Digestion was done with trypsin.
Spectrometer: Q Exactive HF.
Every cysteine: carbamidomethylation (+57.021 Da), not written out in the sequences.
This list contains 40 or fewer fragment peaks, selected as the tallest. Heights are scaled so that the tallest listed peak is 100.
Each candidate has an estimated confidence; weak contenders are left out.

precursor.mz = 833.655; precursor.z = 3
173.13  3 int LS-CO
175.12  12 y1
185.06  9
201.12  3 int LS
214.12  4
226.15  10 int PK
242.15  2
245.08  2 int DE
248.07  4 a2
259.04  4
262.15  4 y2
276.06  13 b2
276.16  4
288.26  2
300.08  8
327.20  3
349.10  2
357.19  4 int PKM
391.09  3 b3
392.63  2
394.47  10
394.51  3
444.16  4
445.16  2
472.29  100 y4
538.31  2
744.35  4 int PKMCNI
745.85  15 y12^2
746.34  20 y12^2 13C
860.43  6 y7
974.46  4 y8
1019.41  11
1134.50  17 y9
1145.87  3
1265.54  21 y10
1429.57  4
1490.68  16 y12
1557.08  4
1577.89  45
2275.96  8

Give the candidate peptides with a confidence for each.
#1 DCDDGSDEDPKMCNICDPLSR - confident

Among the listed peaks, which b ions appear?
b2 and b3.